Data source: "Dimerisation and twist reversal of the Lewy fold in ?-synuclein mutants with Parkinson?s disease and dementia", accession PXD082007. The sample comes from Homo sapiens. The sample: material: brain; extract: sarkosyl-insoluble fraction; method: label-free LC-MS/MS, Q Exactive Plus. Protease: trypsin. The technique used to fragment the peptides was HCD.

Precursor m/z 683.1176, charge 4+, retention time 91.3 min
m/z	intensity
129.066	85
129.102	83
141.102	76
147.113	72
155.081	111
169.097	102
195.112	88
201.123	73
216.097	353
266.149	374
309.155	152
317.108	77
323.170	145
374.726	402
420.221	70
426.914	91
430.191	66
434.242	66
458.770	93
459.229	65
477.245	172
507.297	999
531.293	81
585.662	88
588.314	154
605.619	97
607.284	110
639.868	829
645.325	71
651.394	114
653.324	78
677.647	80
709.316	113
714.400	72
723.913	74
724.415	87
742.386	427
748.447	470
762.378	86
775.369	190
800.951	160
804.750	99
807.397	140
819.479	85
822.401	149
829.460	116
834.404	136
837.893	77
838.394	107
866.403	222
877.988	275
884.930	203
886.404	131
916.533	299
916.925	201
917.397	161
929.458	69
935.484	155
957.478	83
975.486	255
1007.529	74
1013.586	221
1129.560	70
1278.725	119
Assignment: ISPSGPGGPGPAPGPGPAPPAPPAPPPRGPK, fairly confident
Modified residues: none
Elemental formula: C125H193N35O34
Theoretical neutral mass: 2728.4449 Da
Species: Homo sapiens
Order taken from the database: I1-S2, P3-G8, P9-G10, P11-A12, P15-G16, P17-A18, P19-A21, P26-P30
Annotation: 129.10: y1-H2O, 141.10: internal PA-CO, 147.11: y1, 155.08: internal GP, 169.10: internal PA, 195.11: internal PP, 201.12: b2, 266.15: internal PAP, 309.16: internal PGGP, 323.17: internal PGPA, 374.73: y7^2, 420.22: internal PGPAP, 426.91: y13^3, 434.24: internal PAPPA, 458.77: y9^2, 477.25: internal PGPAPG, 507.30: y10^2, 531.29: internal PAPPAP, 585.66: y19^3, 639.87: y13^2, 651.39: y6, 653.32: b8, 723.91: y15^2, 724.42: y15^2 M+1, 748.45: y7, 800.95: y17^2, 807.40: b10, 819.48: y8, 829.46: y18^2, 877.99: y19^2, 916.53: y9, 957.48: b12-H2O, 975.49: b12, 1013.59: y10, 1129.56: b14, 1278.73: y13